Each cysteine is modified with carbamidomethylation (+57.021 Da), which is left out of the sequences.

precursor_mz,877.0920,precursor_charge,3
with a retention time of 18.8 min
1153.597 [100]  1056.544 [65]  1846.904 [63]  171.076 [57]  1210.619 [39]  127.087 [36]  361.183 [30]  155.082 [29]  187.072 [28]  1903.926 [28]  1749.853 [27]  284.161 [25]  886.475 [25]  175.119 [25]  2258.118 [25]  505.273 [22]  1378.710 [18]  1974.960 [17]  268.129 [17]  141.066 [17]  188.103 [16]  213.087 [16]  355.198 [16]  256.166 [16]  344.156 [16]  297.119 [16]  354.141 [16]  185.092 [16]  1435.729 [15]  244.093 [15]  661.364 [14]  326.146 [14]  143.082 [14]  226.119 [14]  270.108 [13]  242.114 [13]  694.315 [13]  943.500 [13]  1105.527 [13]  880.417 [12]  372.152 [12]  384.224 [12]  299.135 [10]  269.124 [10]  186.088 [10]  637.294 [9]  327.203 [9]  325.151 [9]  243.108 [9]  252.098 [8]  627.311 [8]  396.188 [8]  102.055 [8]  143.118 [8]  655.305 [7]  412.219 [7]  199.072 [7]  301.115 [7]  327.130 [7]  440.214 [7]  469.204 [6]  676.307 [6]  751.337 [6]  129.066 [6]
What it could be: not identified
Precursor neutral mass: 2628.254 Da

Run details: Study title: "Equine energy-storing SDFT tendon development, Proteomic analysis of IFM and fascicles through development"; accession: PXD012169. In terms of species, the sample is from Equus caballus. Sample details: material: superficial digital flexor tendon fascicles; time: 1-2 years. Cleavage enzyme: trypsin. The instrument used was Q Exactive.